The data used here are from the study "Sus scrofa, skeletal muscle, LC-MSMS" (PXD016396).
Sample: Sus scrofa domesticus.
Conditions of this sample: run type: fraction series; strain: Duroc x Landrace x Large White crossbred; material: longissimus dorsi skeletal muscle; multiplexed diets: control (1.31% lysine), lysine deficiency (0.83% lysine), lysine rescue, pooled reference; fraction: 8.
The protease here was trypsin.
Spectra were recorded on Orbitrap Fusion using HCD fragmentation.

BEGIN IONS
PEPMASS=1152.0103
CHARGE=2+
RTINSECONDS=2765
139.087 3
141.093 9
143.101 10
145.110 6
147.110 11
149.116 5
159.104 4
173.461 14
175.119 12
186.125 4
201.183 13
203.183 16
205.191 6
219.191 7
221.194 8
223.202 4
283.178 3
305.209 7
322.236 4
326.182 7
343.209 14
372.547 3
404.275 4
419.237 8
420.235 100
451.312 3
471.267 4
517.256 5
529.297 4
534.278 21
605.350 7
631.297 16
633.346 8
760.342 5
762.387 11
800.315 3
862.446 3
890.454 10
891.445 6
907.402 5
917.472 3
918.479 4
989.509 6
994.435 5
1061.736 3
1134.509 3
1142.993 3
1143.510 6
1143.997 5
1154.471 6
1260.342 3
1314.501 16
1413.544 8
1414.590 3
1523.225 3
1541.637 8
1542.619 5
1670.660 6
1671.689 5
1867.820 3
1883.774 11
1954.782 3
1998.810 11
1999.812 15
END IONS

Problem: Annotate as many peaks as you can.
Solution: y1 +R 175.119; y3 +PA 343.209; y4 +Q 471.267; y5 +C(cam) 631.297; y6 +E 760.342; y7 +F 907.402; y8 +S 994.435; y9 +C(cam) 1154.471; y10 +C(cam) 1314.501; y11 +V 1413.544; y12 +Q 1541.637; y13 +E 1670.660; y15 +NV 1883.774; b1 +(itraq8)-N(deam) 420.235; b2 +N 534.278; b3 +V 633.346; b4 +E 762.387; b5 +Q 890.454; b6 +V 989.509; y3-NH3 326.182; b2-NH3 517.256; a3 605.350; p-H2O^2+ 1142.993; p-NH3^2+ 1143.510; whole tag 305.209

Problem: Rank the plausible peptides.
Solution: (itraq8)-N(deam)NVEQVC(cam)C(cam)SFEC(cam)QPAR (firm)

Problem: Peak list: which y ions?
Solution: y1, y3, y4, y5, y6, y7, y8, y9, y10, y11, y12, y13 and y15.

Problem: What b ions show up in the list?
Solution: b1, b2, b3, b4, b5 and b6.

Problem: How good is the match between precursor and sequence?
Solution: Theoretical m/z 1152.0114; mass error -1.0 ppm.